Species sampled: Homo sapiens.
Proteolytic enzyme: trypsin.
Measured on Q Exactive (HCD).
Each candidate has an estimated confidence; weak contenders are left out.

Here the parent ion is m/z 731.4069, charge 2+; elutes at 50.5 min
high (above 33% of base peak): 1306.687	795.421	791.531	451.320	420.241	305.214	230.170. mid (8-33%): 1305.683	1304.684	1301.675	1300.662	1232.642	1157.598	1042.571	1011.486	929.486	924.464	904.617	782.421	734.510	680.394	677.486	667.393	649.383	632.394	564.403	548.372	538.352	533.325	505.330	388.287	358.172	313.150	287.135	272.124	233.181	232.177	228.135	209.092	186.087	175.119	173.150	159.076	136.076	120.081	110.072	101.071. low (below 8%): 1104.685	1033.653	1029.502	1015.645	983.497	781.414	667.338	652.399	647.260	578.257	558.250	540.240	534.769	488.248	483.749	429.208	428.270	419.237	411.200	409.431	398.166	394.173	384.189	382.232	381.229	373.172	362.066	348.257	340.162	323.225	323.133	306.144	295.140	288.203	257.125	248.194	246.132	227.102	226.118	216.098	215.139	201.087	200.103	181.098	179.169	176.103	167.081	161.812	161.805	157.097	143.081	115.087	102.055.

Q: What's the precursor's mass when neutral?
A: In daltons, 1460.799, from (m/z − 1.00728) × 2.

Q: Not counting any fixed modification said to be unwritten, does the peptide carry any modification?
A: Yes, it is modified: a TMTpro tag on the N-terminus and a TMTpro tag on K7.

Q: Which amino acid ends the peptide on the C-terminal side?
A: The residue is lysine (K).

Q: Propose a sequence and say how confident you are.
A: {"[+304.2071]-DIFDESK[+304.2071]": "almost certain"}

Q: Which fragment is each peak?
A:
102.06 → imm. E
120.08 → imm. F
305.21 → whole tag
420.24 → b1
451.32 → y1
505.33 → a2
533.33 → b2
538.35 → y2
649.38 → y3-18
652.40 → a3
667.39 → y3
680.39 → b3
782.42 → y4
795.42 → b4
924.46 → b5
929.49 → y5
983.50 → a6
1011.49 → b6
1042.57 → y6

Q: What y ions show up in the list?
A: y1, y2, y3, y4, y5 and y6.

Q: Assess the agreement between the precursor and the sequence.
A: The deviation from the calculated m/z of 731.4077 is -1.1 ppm.

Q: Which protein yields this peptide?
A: Serpin B7 (SERPINB7, O75635), residues 298 to 304.